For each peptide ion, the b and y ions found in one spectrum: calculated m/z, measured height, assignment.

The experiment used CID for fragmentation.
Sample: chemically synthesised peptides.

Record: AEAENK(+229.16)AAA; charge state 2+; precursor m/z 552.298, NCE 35
201.087/3 "b2"
232.129/1 "y3"
272.124/2 "b3"
401.167/3 "b4"
436.737/10 "b6^2"
452.258/12 "y7^2"
472.256/45 "b7^2"
507.775/100 "b8^2"
515.210/4 "b5"
516.780/20 "y8^2"
589.387/2 "y4"
703.430/6 "y5"
832.473/2 "y6"
872.468/7 "b6"
903.510/2 "y7"
943.505/3 "b7"

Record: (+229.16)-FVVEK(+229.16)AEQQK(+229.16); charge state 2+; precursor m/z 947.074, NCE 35
376.276/77 "y1"
377.239/69 "b1"
476.307/61 "b2"
504.334/39 "y2"
531.342/4 "b5^2"
575.375/53 "b3"
595.369/69 "y6^2"
631.381/15 "b7^2"
632.393/80 "y3"
659.890/21 "y7^2"
695.411/12 "b8^2"
704.418/70 "b4"
709.424/30 "y8^2"
758.959/72 "y9^2"
761.435/64 "y4"
832.473/88 "y5"
1061.676/59 "b5"
1132.713/45 "b6"
1189.730/100 "y6"
1261.756/93 "b7"
1318.773/64 "y7"
1389.814/45 "b8"
1417.842/46 "y8"
1516.910/32 "y9"
1517.873/67 "b9"

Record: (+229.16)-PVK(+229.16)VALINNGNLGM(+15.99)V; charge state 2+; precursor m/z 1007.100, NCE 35
426.291/3 "b2"
435.227/3 "y4"
549.270/1 "y5"
590.415/7 "b7^2"
606.292/3 "y6"
647.437/12 "b8^2"
704.458/17 "b9^2"
720.334/3 "y7"
732.969/7 "b10^2"
783.549/14 "b3"
789.990/93 "b11^2"
834.377/11 "y8"
846.532/100 "b12^2"
875.043/71 "b13^2"
882.618/23 "b4"
947.461/5 "y9"
948.561/77 "b14^2"
953.655/27 "b5"
1060.546/3 "y10"
1066.739/34 "b6"
1131.583/2 "y11"
1179.823/56 "b7"
1293.866/16 "b8"
1407.909/10 "b9"
1464.930/4 "b10"
1578.973/5 "b11"
1587.909/2 "y13"
1692.057/2 "b12"
1749.079/2 "b13"

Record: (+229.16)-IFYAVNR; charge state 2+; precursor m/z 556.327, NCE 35
175.119/13 "y1"
230.137/50 "y4^2"
289.162/3 "y2"
343.254/42 "b1"
388.230/4 "y3"
459.267/10 "y4"
490.323/24 "b2"
622.331/23 "y5"
653.386/27 "b3"
724.423/65 "b4"
769.399/100 "y6"
823.492/56 "b5"
937.534/36 "b6"

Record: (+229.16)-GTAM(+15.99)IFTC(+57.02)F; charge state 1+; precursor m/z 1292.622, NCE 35
388.239/10 "b2"
427.165/1 "y3"
459.276/37 "b3"
574.233/2 "y4"
606.312/47 "b4"
687.317/2 "y5"
719.396/68 "b5"
834.352/2 "y6"
866.464/97 "b6"
905.390/3 "y7"
967.512/83 "b7"
1006.437/2 "y8"
1127.543/100 "b8"